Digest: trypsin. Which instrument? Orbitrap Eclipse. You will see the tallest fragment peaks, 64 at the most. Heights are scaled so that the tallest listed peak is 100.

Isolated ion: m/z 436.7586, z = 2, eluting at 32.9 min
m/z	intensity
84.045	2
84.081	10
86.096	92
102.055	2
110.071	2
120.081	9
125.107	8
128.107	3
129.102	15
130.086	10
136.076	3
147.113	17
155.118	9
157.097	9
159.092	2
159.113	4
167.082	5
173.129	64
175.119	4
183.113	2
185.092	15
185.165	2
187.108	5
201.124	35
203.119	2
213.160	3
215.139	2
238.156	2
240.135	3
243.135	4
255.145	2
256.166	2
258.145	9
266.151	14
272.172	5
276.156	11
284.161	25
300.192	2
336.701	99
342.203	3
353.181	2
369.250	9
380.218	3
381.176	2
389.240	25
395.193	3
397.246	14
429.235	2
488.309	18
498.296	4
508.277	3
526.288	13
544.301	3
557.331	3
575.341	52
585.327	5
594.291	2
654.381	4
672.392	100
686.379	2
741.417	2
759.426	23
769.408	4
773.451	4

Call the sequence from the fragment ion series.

Precursor (2+) at m/z 436.7586: neutral mass 871.503 Da.

y ions, from the C-terminus, starting at water plus a proton (19.018):
y1 147.113: +128.095 = K
y2 276.156: +129.043 = E
y3 389.240: +113.084 = L/I
y4 488.309: +99.069 = V
y5 575.341: +87.032 = S
y6 672.392: +97.051 = P
y7 759.426: +87.034 = S
What is left from the last y ion to MH+: 113.08 = L/I

The matched sequence, LSPSVLEK, has a theoretical mass of 871.501 Da. Note that the steps do not separate L from I.

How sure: 99%
Annotation: y1 (147.113), y2 (276.156), y3 (389.240), y4 (488.309), y5 (575.341), y6 (672.392), y6^2 (336.701), y7 (759.426), y7^2 (380.218), b2 (201.124), y1-H2O (129.102), y1-NH3 (130.086), y2-H2O (258.145), y5-H2O (557.331), y6-H2O (654.381), y7-H2O (741.417), b2-H2O (183.113), a2 (173.129), internal-SP-CO (157.097), internal-SV-CO (159.113), internal-SP-H2O (167.082), internal-SP (185.092), internal-VL-CO (185.165), internal-SV (187.108), internal-VL (213.160), internal-LE-CO (215.139), internal-LE (243.135), internal-PSV-H2O (266.151), internal-PSV (284.161), internal-SVL (300.192), internal-VLE (342.203), internal-PSVL (397.246), internal-SVLE (429.235), internal-PSVLE (526.288), immonium E-H2O (84.045), immonium K-NH3 (84.081), immonium L/I (86.096), immonium E (102.055)